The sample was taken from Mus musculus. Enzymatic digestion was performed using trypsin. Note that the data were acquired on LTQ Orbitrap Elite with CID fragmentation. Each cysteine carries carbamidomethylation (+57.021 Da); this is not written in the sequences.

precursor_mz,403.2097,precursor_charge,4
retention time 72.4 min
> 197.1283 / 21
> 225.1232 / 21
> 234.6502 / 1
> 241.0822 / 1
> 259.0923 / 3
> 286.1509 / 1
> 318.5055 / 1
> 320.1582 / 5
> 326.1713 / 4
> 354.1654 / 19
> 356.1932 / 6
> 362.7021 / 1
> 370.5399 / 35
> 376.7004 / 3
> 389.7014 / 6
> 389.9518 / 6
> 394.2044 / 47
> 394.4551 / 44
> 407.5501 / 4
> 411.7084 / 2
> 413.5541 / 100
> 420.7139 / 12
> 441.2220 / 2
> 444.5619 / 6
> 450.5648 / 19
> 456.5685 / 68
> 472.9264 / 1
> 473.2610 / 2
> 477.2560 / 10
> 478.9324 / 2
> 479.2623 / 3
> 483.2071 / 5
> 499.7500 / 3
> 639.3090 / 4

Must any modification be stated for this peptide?
No, there is none to report.

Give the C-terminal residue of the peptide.
That is lysine (K).

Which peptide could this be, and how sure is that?
ELEERLENEALHK
Estimated confidence: 0.99
Could also be: none close

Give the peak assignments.
225.1232: b2-H2O | 234.6502: y4++ | 241.0822: int. EE-H2O | 259.0923: int. EE | 286.1509: int. ER | 318.5055: y8+++ | 320.1582: b5-H2O++ | 354.1654: b3-H2O | 356.1932: y6++ | 370.5399: y9+++ | 376.7004: b6-H2O++ | 411.7084: y7-H2O++ | 413.5541: y10+++ | 420.7139: y7++ | 441.2220: b7-H2O++ | 456.5685: y11+++ | 477.2560: y8++ | 483.2071: b4-H2O | 639.3090: b5-H2O